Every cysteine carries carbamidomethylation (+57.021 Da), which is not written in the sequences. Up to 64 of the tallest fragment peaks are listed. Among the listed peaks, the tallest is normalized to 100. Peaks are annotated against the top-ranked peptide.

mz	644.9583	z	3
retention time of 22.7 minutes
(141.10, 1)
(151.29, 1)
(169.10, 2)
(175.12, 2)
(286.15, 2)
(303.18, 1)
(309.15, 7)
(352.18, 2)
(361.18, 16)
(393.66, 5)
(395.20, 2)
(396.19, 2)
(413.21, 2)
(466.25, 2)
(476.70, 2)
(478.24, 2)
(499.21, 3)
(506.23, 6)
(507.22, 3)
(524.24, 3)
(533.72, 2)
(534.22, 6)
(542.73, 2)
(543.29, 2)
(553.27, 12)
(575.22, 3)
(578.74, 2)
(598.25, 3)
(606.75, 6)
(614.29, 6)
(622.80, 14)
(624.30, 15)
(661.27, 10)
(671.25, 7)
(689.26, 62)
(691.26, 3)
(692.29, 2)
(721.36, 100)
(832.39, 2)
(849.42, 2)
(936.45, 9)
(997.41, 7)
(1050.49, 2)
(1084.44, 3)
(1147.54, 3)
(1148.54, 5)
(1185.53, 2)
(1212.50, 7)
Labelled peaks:
- 175.12: y1
- 303.18: y2
- 553.27: y4
- 624.30: y5
- 721.36: y6
- 361.18: y6^2+
- 849.42: y7
- 936.45: y8
- 1050.49: y9
- 1147.54: y10
- 622.80: y11^2+
- 286.15: b2
- 575.22: b4
- 689.26: b5
- 393.66: b6^2+
- 997.41: b8
- 499.21: b8^2+
- 1084.44: b9
- 542.73: b9^2+
- 1212.50: b10
- 606.75: b10^2+
- 352.18: y6-H2O^2+
- 832.39: y7-NH3
- 614.29: y11-NH3^2+
- 671.25: b5-H2O
- 533.72: b9-H2O^2+
- 534.22: b9-NH3^2+
- 661.27: a5
- 141.10: internal PA-CO
- 169.10: internal PA
- 309.15: internal NPP
- 396.19: internal PPNS
- 524.24: internal PPNSQ
Peptide: ERECNPPNSQPASYQR
Confidence: 99%
Chemical formula: C78H121N27O29S; Share of listed intensity explained: 89%; Backbone bonds with an ion: 12 of 15; From protein: Peptidyl-prolyl cis-trans isomerase G (Ppig, A2AR02); Residues: 305-320; Protein's organism: Mus musculus; Neutral mass: 1931.853 Da

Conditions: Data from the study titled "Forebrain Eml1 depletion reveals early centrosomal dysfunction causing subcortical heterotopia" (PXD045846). Biological source: Mus musculus. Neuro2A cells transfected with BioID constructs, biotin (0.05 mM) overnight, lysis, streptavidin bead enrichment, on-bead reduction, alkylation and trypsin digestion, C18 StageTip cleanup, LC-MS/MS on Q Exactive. Cleavage enzyme: trypsin. MS/MS on Q Exactive, fragmentation by HCD.